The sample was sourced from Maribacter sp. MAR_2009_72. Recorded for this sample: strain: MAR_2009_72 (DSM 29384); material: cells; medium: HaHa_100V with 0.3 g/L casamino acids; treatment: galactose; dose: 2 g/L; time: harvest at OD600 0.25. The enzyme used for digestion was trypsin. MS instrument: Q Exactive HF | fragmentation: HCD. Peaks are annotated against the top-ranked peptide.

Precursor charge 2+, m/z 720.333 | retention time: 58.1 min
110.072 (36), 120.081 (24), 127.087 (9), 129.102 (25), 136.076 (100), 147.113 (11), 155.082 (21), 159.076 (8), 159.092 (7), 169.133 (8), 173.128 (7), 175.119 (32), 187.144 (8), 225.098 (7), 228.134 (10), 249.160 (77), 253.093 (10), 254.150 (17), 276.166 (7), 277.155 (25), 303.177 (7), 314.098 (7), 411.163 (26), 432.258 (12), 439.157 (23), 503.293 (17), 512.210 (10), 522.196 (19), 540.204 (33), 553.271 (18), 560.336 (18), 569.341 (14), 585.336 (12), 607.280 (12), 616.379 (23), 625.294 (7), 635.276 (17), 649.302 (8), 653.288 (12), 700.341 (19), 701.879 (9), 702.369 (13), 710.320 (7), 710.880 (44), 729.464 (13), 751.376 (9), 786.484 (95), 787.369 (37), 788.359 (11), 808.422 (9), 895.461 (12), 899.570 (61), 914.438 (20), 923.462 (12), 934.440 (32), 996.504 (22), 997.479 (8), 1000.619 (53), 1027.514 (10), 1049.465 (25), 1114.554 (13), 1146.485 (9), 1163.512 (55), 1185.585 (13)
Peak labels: 175.12: y1 +R | 303.18: y2 +Q | 553.27: y4 +SY | 700.34: y5 +F | 787.37: y6 +S | 934.44: y7 +F | 1049.47: y8 +D | 1163.51: y9 +N | 277.16: b2 +YL | 653.29: b5 +NDF | 1146.49: y9-NH3 | 635.28: b5-H2O | 249.16: a2 | 625.29: a5 | 120.08: Imm-F | 136.08: Imm-Y
Proposed sequence: YLNDFSFSYQR, probability 99%
Formula: C67H90N16O20 | Bond coverage: 8 of 10 | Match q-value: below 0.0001